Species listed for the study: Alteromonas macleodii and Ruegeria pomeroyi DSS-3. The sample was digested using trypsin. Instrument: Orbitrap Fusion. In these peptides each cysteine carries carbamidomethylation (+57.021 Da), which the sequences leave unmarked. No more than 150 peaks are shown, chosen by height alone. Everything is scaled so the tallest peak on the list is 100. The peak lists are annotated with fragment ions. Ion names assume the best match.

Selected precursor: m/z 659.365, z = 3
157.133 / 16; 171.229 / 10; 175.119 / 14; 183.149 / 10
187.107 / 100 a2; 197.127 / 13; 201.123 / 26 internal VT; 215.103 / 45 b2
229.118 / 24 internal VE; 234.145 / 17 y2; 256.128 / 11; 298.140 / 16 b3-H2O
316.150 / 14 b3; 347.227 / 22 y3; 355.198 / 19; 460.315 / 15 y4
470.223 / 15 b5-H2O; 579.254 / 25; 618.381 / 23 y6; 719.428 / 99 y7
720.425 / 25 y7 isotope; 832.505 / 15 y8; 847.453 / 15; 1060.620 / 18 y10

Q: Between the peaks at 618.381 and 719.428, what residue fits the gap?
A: Observed 101.047, residue mass 101.048, matched to threonine (T).

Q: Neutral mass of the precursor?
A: 1975.073 Da, obtained as 3 × (m/z − 1.00728).

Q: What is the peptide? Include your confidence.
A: DVTATVESLDLITASILSK - very high

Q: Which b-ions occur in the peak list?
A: b2 and b3.

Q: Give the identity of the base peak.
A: For m/z 187.107, the assignment is a2: the first 2 residues (DV), charge 1+, minus CO.

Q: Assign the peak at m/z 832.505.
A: Assignment for m/z 832.505: y8, i.e. the last 8 residues (ITASILSK), charge 1+.